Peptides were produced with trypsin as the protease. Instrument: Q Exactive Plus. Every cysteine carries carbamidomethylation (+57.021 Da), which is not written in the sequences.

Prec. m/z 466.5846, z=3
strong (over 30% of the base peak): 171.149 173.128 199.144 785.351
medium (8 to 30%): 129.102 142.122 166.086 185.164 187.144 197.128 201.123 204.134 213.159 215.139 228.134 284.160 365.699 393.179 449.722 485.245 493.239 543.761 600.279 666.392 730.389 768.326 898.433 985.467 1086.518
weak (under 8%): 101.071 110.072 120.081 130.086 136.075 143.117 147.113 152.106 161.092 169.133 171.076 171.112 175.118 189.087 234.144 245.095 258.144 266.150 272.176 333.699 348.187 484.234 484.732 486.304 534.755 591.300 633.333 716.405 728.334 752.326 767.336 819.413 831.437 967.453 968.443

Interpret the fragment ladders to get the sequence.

The precursor at m/z 466.5846 with charge 3+ has a neutral mass of 1396.732 Da.

Starting from water plus a proton (19.018), the y series reads from the C-terminus:
y1 147.113: +128.095 = K
y2 234.144: +87.031 = S
y3 348.187: +114.043 = N
y4 485.245: +137.058 = H
y6 728.334: +243.089 = a gap that could be D + Q, or E + N, or G + W
y7 785.351: +57.017 = G
y8 898.433: +113.082 = L/I
y9 985.467: +87.034 = S
y10 1086.518: +101.051 = T
From the end of the y ladder to the whole peptide (MH+): 311.22 = a gap of unknown composition

From these steps alone: [311.22]TSLG[243.089]HNSK. Mass does not tell L from I, so L stands for either.

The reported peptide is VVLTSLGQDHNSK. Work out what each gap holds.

VVL accounts for the 311.22 gap (calc. 311.221).
QD accounts for the 243.089 gap (calc. 243.086).
Its calculated mass is 1396.731 Da, and the precursor gives 1396.732.

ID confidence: very strong, 99%
Fragment annotation: Q immonium = 101.071; H immonium = 110.072; y(1)-H2O = 129.102; y(1)-NH3 = 130.086; LG-CO internal = 143.117; y(1) = 147.113; TS-CO internal = 161.092; y(3)-NH3++ = 166.086; TS-H2O internal = 171.076; LG internal = 171.112; a(2) = 171.149; SL-CO internal = 173.128; VL-CO internal = 185.164; LT-CO internal = 187.144; TS internal = 189.087; LT-H2O internal = 197.128; b(2) = 199.144; SL internal = 201.123; VL internal = 213.159; LT internal = 215.139; y(2) = 234.144; SLG internal = 258.144; y(3) = 348.187; y(7)++ = 393.179; y(8)++ = 449.722; y(9)-H2O++ = 484.234; y(9)-H2O++ isotope = 484.732; y(4) = 485.245; y(9)++ = 493.239; y(10)-H2O++ = 534.755; y(10)++ = 543.761; y(11)-H2O++ = 591.300; y(6) = 728.334; y(7)-H2O = 767.336; y(7)-NH3 = 768.326; y(7) = 785.351; y(8) = 898.433; y(9)-H2O = 967.453; y(9)-NH3 = 968.443; y(9) = 985.467; y(10) = 1086.518